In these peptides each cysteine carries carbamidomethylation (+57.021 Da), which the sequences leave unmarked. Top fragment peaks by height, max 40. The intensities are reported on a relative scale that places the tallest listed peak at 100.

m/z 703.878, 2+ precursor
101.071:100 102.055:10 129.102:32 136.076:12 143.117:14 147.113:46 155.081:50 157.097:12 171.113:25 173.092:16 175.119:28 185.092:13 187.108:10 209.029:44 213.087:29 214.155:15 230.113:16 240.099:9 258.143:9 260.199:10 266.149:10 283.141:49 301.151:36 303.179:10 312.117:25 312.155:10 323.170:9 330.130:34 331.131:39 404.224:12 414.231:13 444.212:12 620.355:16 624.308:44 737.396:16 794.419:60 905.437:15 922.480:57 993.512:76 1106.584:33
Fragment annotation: 101.071 = imm Q, 136.076 = imm Y, 143.117 = GL-CO internal, 155.081 = b2-H2O, 171.113 = GL internal, 173.092 = b2, 175.119 = y1, 230.113 = TQ internal, 283.141 = b3-H2O, 301.151 = b3, 303.179 = y3, 404.224 = y4, 414.231 = b4, 624.308 = y6, 737.396 = y7, 794.419 = y8, 905.437 = y9-NH3, 922.480 = y9, 993.512 = y10, 1106.584 = y11
Possible identities:
1. ATQLAQGLGYTGAR, probability 0.99
PTMs: none | Chemical formula: C60H99N19O20 | Monoisotopic mass: 1405.7314 Da | Share of listed intensity explained: 63% | Cleavages seen: 10 of 13 | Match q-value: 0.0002 | From protein: Rhodanese domain-containing protein (TSTD1, A0ABI7YFH6) | Location: 95-108

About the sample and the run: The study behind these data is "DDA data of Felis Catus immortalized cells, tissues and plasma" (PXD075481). Source species: Felis catus. Conditions of this sample: material: brain tissue; health: healthy. Proteins were digested with trypsin. Instrument and fragmentation method: Q Exactive HF, HCD.